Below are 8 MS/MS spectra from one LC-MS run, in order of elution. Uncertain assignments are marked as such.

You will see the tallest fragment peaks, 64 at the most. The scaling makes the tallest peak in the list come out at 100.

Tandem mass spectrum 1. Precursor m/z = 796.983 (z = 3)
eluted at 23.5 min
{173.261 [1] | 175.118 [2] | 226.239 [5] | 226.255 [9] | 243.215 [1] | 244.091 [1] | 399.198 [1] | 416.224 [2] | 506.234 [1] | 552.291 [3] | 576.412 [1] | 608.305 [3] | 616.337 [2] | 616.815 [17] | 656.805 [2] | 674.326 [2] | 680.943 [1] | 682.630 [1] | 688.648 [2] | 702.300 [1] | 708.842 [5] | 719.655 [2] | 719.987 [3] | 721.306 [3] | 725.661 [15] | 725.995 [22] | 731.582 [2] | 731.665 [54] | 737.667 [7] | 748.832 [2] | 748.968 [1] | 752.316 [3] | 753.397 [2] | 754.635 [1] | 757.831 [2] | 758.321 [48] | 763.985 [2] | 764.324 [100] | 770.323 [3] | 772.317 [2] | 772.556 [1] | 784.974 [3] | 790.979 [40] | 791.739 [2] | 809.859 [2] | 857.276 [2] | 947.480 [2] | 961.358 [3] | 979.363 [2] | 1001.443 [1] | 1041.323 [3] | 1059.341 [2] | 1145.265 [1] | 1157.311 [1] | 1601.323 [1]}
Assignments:
175.118  y1+
416.224  y4+
616.337  y6+
753.397  y7+
947.480  y9+
552.291  y10++
616.815  y11++
674.326  y12++
757.831  y13++
506.234  b4+
1157.311  b9+
399.198  y4-NH3+
608.305  y11-NH3++
708.842  y13-H3PO4++
809.859  y15-H3PO4++
857.276  b7-H2O+
1059.341  b9-H3PO4+
764.324  precursor-H3PO4+++
790.979  precursor-H2O+++
Best match: EGYRS[Phospho]SDS[Phospho]DERGHHSLPGSR (0.70) or EGYRSS[Phospho]DS[Phospho]DERGHHSLPGSR (0.15) or EGYRS[Phospho]S[Phospho]DSDERGHHSLPGSR (0.10)
Positional isomers that this scan does not fully resolve.

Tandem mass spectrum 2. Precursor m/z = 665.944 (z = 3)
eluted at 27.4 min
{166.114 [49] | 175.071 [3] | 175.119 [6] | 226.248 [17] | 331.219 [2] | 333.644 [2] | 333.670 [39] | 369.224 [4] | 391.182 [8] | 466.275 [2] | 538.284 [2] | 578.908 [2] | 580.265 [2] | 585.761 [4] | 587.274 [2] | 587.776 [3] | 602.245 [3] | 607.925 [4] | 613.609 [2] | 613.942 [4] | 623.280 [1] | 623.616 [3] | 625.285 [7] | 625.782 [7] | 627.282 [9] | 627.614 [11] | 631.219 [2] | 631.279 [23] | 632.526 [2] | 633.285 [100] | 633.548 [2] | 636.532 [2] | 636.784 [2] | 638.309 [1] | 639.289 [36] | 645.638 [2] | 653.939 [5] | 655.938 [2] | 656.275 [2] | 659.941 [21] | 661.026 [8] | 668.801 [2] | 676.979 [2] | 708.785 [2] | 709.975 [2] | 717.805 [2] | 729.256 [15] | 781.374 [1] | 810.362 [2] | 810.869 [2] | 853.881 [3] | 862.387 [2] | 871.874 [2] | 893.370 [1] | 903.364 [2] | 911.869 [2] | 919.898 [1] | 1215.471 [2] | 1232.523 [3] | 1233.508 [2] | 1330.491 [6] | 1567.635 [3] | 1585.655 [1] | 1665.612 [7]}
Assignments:
175.119  y1+
331.219  y2+
166.114  y2++
333.670  y5++
391.182  y6++
585.761  y9++
607.925  y15+++
175.071  b2+
729.256  b7+
1215.471  b11+
1330.491  b12+
1665.612  b15+
893.370  y7-NH3+
625.285  y10-H2O++
625.782  y10-NH3++
668.801  y11-H3PO4++
708.785  y11-H2O++
862.387  y15-H3PO4++
631.279  b7-H3PO4+
1232.523  b12-H3PO4+
1567.635  b15-H3PO4+
633.285  precursor-H3PO4+++
659.941  precursor-H2O+++
602.245  PPYED internal
Best match: SSSGSRS[Phospho]PPYEDGYDRR (0.95)
Elemental formula: C78H119N26O34P | Backbone bonds with an ion: 7 of 16

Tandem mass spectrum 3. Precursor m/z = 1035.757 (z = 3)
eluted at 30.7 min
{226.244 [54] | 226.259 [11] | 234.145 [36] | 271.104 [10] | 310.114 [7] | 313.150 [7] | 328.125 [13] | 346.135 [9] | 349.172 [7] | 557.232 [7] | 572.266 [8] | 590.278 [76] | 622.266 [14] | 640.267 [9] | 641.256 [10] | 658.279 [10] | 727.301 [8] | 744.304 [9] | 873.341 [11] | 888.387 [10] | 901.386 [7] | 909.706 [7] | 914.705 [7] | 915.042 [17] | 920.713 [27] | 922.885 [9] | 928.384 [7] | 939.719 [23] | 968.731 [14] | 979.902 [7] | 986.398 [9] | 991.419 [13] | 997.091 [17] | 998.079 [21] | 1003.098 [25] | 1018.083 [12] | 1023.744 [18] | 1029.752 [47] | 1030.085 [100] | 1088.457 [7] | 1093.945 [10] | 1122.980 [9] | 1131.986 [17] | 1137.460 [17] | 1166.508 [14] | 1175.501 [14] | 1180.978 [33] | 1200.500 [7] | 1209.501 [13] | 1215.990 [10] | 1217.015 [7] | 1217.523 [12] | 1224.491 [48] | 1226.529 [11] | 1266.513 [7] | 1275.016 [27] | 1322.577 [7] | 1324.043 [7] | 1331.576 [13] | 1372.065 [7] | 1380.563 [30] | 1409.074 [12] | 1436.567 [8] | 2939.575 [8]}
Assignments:
234.145  y2+
349.172  y3+
590.278  y6+
622.266  y12++
744.304  y14++
873.341  y16++
922.885  y17++
979.902  y18++
1093.945  y20++
1137.460  y21++
1180.978  y22++
1224.491  y23++
1275.016  y24++
1380.563  y26++
1409.074  y27++
968.731  y28+++
346.135  b5+
557.232  b7+
658.279  b8+
1436.567  b29++
572.266  y6-H2O+
1131.986  y22-H3PO4++
1175.501  y23-H3PO4++
1215.990  y23-NH3++
1266.513  y24-NH3++
1331.576  y26-H3PO4++
271.104  b4-H2O+
328.125  b5-H2O+
640.267  b8-H2O+
641.256  b8-NH3+
727.301  b9-H2O+
1209.501  b25-H3PO4++
1003.098  precursor-H3PO4+++
1029.752  precursor-H2O+++
1030.085  precursor-NH3+++
313.150  PNT internal
Best match: GGSSGPNTSSSNNNVEEEDRVGSSS[Phospho]PGSDSK (0.65) or GGSSGPNTSSSNNNVEEEDRVGS[Phospho]SSPGSDSK (0.20) or GGSSGPNTSSSNNNVEEEDRVGSS[Phospho]SPGSDSK (0.15)
Positional isomers that this scan does not fully resolve.

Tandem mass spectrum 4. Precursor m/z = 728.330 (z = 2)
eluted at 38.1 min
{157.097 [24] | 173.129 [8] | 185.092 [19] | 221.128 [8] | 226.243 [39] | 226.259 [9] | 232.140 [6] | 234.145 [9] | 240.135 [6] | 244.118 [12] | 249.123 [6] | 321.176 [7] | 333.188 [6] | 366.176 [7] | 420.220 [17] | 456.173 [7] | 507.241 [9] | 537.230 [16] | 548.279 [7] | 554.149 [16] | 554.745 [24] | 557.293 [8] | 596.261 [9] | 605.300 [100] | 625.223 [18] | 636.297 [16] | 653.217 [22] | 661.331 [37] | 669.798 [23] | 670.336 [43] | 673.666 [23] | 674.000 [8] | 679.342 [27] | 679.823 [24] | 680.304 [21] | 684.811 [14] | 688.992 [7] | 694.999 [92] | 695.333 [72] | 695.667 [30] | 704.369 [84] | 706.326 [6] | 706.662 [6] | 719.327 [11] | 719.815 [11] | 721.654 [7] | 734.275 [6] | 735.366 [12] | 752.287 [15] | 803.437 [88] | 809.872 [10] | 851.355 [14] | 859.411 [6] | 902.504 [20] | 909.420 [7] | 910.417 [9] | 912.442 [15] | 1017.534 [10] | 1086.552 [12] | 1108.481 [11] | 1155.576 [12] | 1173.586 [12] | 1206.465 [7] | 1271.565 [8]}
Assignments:
232.140  y2+
333.188  y3+
420.220  y4+
548.279  y5+
605.300  y6+
704.369  y7+
803.437  y8+
902.504  y9+
1017.534  y10+
1271.565  y12+
684.811  y13++
185.092  b2+
554.149  b5+
653.217  b6+
752.287  b7+
851.355  b8+
1086.552  y11-H3PO4+
1173.586  y12-H3PO4+
456.173  b5-H3PO4+
734.275  b7-H2O+
157.097  a2+
625.223  a6+
679.342  precursor-H3PO4++
719.327  precursor-H2O++
719.815  precursor-NH3++
Best match: SPSS[Phospho]DVVVGQSTGR (0.95) or SPS[Phospho]SDVVVGQSTGR (0.05)
Positional isomers that this scan does not fully resolve.
Elemental formula: C55H95N18O26P | Backbone bonds with an ion: 11 of 13

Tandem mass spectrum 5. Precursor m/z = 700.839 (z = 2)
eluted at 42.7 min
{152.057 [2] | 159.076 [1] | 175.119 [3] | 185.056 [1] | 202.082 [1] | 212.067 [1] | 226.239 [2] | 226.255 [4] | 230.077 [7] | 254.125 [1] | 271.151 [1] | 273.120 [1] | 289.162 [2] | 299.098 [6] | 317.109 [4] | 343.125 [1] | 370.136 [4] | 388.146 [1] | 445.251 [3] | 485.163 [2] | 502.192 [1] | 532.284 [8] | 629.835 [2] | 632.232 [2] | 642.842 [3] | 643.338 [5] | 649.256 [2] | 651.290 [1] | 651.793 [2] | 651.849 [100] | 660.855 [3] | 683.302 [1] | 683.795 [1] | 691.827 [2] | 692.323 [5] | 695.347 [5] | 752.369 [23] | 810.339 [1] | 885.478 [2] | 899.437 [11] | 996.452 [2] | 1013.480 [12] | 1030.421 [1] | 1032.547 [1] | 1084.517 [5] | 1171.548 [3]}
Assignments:
175.119  y1+
271.151  b2+
885.478  y8-H3PO4+
1032.547  y9-H3PO4+
254.125  b2-NH3+
651.849  precursor-H3PO4++
691.827  precursor-H2O++
692.323  precursor-NH3++
Best match: NRFPLTTTQS[Phospho]R (0.30) or NRFPLT[Phospho]TTQSR (0.20) or NRFPLTTT[Phospho]QSR (0.20) or NRFPLTT[Phospho]TQSR (0.20)
Positional isomers that this scan does not fully resolve.
Likely co-fragmented peptide: DNSANFGYSGVNR [z=2] - b2+ 230.077, y2+ 289.162, b3+ 317.109, b4+ 388.146, y4+ 445.251, b5+ 502.192, y5+ 532.284, b6+ 649.256, y6+ 695.347, y7+ 752.369, y8+ 899.437, y9+ 1013.480, y10+ 1084.517, y11+ 1171.548

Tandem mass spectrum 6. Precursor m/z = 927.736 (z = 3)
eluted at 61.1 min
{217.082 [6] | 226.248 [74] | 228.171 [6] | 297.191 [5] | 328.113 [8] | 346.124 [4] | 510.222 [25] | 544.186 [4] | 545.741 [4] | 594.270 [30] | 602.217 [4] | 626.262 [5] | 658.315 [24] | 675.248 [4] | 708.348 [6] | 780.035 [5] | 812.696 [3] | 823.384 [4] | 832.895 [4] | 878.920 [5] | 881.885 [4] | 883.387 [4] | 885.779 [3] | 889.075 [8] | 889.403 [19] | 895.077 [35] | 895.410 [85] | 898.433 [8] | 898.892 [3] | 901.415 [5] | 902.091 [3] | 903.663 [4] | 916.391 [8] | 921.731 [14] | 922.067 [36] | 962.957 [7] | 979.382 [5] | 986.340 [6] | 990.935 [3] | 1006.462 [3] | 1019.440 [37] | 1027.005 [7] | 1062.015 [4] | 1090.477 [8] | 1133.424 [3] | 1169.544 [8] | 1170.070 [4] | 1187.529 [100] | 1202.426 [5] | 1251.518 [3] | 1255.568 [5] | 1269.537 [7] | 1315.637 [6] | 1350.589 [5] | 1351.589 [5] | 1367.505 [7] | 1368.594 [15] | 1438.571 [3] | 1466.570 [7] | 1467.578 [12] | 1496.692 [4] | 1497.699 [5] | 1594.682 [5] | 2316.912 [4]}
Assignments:
1019.440  y9+
510.222  y9++
1090.477  y10+
545.741  y10++
1187.529  y11+
594.270  y11++
1315.637  y12+
658.315  y12++
898.433  y16++
962.957  y17++
1027.005  y18++
812.696  y21+++
217.082  b2+
346.124  b3+
986.340  b8+
1367.505  b11+
1466.570  b12+
1594.682  b13+
881.885  b15++
1169.544  y21-H3PO4++
328.113  b3-H2O+
544.186  b5-H2O+
1202.426  b10-H2O+
602.217  b10-NH3++
1269.537  b11-H3PO4+
675.248  b11-H2O++
1368.594  b12-H3PO4+
1496.692  b13-H3PO4+
832.895  b15-H3PO4++
1438.571  a12+
895.077  precursor-H3PO4+++
921.731  precursor-H2O+++
922.067  precursor-NH3+++
228.171  VK internal
297.191  KPA internal
895.410  precursor-H3PO4+++ 13C
1467.578  b12+ 13C
1497.699  b13-H3PO4+ 13C
Best match: DTETDS[Phospho]KEFSFVKPAPSNESSQDR (0.50) or DTET[Phospho]DSKEFSFVKPAPSNESSQDR (0.40)
Positional isomers that this scan does not fully resolve.

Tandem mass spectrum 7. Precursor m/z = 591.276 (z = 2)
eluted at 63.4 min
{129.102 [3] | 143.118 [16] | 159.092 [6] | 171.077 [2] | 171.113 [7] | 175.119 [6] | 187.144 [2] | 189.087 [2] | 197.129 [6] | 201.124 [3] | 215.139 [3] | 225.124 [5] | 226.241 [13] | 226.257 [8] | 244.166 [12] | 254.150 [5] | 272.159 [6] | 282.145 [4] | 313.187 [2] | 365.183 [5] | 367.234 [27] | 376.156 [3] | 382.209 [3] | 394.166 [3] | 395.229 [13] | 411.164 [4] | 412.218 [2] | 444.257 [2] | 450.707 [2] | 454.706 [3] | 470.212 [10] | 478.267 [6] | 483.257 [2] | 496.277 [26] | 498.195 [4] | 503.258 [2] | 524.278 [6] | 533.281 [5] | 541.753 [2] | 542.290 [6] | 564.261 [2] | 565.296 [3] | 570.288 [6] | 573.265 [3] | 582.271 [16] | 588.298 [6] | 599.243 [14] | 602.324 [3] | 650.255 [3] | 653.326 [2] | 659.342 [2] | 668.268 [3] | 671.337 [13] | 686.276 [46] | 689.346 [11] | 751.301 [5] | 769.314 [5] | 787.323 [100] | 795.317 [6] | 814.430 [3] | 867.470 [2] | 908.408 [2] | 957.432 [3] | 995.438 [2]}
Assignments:
244.166  y2+
411.164  y3+
498.195  y4+
599.243  y5+
686.276  y6+
787.323  y7+
394.166  y7++
450.707  y8++
957.432  y9+
225.124  b2+
282.145  b3+
395.229  b4+
496.277  b5+
129.102  y1-H2O+
313.187  y3-H3PO4+
588.298  y6-H3PO4+
668.268  y6-H2O+
689.346  y7-H3PO4+
769.314  y7-H2O+
470.212  y9-H2O++
478.267  b5-H2O+
565.296  b6-H2O+
197.129  a2+
254.150  a3+
367.234  a4+
542.290  precursor-H3PO4++
582.271  precursor-H2O++
143.118  IG-CO internal
171.077  TS-H2O internal
171.113  IG internal
187.144  LT-CO internal
189.087  TS internal
215.139  LT internal
272.159  GLT internal
Best match: [Gln->pyro-Glu]-QIGLTSTSS[Phospho]PK (0.98)
Elemental formula: C47H81N12O21P | Backbone bonds with an ion: 8 of 10

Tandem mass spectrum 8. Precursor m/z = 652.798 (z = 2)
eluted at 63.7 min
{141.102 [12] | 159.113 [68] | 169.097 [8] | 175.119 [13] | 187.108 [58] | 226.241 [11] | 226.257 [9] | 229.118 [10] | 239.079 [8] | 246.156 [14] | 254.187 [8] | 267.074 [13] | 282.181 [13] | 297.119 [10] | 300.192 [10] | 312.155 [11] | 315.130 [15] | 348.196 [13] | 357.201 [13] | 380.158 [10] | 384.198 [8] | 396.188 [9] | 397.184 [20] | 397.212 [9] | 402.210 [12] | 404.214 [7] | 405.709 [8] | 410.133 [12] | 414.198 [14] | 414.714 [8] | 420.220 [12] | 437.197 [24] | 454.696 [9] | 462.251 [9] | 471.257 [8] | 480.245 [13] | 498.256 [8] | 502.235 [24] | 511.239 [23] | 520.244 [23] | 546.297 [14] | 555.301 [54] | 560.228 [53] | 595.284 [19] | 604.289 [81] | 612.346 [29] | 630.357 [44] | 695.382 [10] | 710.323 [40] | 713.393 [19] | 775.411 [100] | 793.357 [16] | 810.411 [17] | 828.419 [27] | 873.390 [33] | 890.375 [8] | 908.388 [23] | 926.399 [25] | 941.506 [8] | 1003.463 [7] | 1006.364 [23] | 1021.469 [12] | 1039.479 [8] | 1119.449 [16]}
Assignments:
175.119  y1+
873.390  y7+
437.197  y7++
380.158  y6-NH3++
775.411  y7-H3PO4+
315.130  b4-H2O+
414.198  b5-H2O+
Best match: ASSSVPSFS[Phospho]VTR (0.30) or ASSSVPS[Phospho]FSVTR (0.20) or ASSSVPSFSVT[Phospho]R (0.10)
Positional isomers that this scan does not fully resolve.

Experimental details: Taxonomy: Arabidopsis thaliana. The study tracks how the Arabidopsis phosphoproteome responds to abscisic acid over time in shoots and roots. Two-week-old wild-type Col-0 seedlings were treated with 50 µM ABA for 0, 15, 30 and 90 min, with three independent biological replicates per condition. Phosphopeptides enriched by HAMMOC (hydroxy acid-modified metal oxide chromatography); label-free quantification by data-dependent acquisition on a Q Exactive. Experimental condition: strain: Col-0; genotype: wild type; material: root; treatment: abscisic acid (ABA); dose: 50 µM; time: 0 min; extract: phosphopeptide enrichment (HAMMOC). Proteolysis was carried out with trypsin. Fragment spectra were generated by HCD and measured on Q Exactive.